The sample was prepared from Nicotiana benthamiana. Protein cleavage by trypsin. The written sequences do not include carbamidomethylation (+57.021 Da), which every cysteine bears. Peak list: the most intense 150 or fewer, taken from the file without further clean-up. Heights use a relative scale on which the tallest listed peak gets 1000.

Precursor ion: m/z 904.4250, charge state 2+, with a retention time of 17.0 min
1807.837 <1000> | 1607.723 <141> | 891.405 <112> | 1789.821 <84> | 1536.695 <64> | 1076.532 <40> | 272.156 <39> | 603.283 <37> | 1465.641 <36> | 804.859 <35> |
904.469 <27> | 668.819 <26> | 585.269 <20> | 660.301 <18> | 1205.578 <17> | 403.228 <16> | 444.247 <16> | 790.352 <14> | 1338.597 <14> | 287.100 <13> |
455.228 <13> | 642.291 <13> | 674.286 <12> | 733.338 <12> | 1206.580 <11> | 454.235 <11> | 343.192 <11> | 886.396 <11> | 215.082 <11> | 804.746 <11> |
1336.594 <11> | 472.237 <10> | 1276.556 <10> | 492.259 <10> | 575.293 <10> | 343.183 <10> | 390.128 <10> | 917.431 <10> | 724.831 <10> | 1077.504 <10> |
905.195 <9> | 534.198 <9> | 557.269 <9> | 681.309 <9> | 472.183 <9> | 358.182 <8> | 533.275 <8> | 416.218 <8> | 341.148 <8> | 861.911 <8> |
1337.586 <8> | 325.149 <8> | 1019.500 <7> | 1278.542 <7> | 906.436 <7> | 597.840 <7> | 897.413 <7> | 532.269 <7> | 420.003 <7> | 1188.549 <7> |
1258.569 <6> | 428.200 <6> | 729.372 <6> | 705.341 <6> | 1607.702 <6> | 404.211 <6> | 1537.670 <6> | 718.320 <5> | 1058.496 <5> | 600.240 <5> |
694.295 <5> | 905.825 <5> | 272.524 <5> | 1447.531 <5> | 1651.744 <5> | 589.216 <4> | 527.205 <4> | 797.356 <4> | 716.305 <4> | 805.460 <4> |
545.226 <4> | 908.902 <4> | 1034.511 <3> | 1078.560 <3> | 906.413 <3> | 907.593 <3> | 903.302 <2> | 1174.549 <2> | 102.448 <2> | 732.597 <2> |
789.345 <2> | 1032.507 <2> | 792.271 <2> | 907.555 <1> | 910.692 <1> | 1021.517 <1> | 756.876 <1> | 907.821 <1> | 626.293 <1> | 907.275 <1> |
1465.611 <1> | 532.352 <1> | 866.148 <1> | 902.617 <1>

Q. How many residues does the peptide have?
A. 16 residues long.

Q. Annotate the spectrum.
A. {"403.228": "y3 +VER", "532.269": "y4 +E", "790.352": "y6 +EE", "891.405": "y7 +T", "1019.500": "y8 +K", "1076.532": "y9 +G", "1205.578": "y10 +E", "1336.594": "y11 +M", "668.819": "y11(2+)", "1465.641": "y12 +E", "733.338": "y12(2+)", "1536.695": "y13 +A", "1607.723": "y14 +A", "272.156": "b3 +SIA", "343.192": "b4 +A", "472.237": "b5 +E", "603.283": "b6 +M", "789.345": "b8 +EG", "917.431": "b9 +K", "1276.556": "b12 +TEE", "1058.496": "y9-H2O", "1188.549": "y10-NH3", "660.301": "y11-NH3(2+)", "454.235": "b5-H2O", "585.269": "b6-H2O", "1258.569": "b12-H2O", "694.295": "b13-H2O(2+)", "444.247": "a5", "1807.837": "precursor", "1206.580": "y10 iso1", "1337.586": "y11 iso1"}

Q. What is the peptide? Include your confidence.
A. SIAAEMEGKTEEEVER, secure

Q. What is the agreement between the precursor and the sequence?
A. The m/z calculates to 904.4226, so the error is +2.7 ppm.